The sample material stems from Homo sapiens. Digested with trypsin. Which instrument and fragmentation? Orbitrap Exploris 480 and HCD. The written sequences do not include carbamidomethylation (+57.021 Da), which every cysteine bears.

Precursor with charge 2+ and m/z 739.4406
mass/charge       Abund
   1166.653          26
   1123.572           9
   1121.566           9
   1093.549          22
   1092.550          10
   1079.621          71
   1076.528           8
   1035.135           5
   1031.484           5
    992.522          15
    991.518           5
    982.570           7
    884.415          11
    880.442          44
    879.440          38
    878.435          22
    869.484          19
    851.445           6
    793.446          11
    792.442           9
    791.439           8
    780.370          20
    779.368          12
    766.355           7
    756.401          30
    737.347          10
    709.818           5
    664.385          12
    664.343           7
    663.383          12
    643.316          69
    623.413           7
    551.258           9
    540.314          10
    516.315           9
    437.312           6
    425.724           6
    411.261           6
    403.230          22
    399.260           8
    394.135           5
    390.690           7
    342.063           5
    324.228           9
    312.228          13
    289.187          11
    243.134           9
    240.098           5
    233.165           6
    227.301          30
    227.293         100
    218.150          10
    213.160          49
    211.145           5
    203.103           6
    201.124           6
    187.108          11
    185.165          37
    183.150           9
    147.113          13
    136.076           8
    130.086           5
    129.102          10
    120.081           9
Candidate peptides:
  IVVSPILIPENQR (0.99)
Modifications: none
Molecular formula: C67H116N18O19
Calculated monoisotopic mass: 1476.8664 Da
Precursor error: +0.2 ppm
Explained intensity: 36%
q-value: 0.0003
Protein: Cadherin-13 (CDH13, P55290)
Position in protein: 140-152
Protein's organism: Homo sapiens
Precursor neutral mass: 1476.867 Da
Termini: one end was not made by the enzyme
Fragment annotation: 643.32 (y5), 756.40 (y6), 869.48 (y7), 982.57 (y8), 1079.62 (y9), 540.31 (y9^2), 1166.65 (y10), 213.16 (b2), 312.23 (b3), 399.26 (b4), 185.17 (a2), 324.23 (internal-PIL), 411.26 (internal-SPIL), 437.31 (internal-PILI)